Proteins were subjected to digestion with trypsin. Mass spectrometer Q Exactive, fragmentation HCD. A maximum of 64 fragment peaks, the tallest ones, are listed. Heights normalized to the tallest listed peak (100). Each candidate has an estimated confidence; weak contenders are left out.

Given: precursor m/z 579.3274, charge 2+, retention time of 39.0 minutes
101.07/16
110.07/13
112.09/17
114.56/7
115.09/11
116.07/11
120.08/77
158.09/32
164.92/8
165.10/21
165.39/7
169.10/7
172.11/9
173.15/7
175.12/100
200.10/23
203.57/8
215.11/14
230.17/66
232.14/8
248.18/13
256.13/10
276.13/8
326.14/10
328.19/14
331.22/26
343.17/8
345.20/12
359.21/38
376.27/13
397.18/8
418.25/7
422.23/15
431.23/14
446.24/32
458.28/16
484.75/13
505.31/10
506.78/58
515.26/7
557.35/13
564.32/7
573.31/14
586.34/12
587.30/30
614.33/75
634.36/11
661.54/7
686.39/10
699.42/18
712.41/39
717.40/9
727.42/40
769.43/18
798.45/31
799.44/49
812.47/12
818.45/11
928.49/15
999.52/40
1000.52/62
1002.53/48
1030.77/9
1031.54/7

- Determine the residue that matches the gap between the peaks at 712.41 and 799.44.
  The separation is 87.03, consistent with serine (S) at residue mass 87.03.

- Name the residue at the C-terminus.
  R (arginine).

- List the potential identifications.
  (+229.16)-ESPAIAQGR - high, 99%

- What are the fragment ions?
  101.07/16 imm. Q
110.07/13 unknown
112.09/17 imm. R-NH3
114.56/7 unknown
115.09/11 unknown
116.07/11 unknown
120.08/77 unknown
158.09/32 y1-NH3
164.92/8 unknown
165.10/21 unknown
165.39/7 unknown
169.10/7 unknown
172.11/9 unknown
173.15/7 unknown
175.12/100 y1
200.10/23 unknown
203.57/8 unknown
215.11/14 y2-NH3
230.17/66 whole tag
232.14/8 y2
248.18/13 unknown
256.13/10 SPA internal
276.13/8 unknown
326.14/10 unknown
328.19/14 unknown
331.22/26 a1
343.17/8 y3-NH3
345.20/12 unknown
359.21/38 b1
376.27/13 unknown
397.18/8 unknown
418.25/7 a2
422.23/15 unknown
431.23/14 y4
446.24/32 b2
458.28/16 unknown
484.75/13 unknown
505.31/10 unknown
506.78/58 unknown
515.26/7 unknown
557.35/13 unknown
564.32/7 unknown
573.31/14 unknown
586.34/12 a4
587.30/30 unknown
614.33/75 b4
634.36/11 unknown
661.54/7 unknown
686.39/10 unknown
699.42/18 a5
712.41/39 y7
717.40/9 unknown
727.42/40 b5
769.43/18 unknown
798.45/31 b6
799.44/49 y8
812.47/12 unknown
818.45/11 unknown
928.49/15 unknown
999.52/40 unknown
1000.52/62 unknown
1002.53/48 unknown
1030.77/9 unknown
1031.54/7 unknown

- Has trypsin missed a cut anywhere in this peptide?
  None were missed.

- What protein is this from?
  Histidine--tRNA ligase, mitochondrial (Hars2, Q99KK9), residues 159 to 167.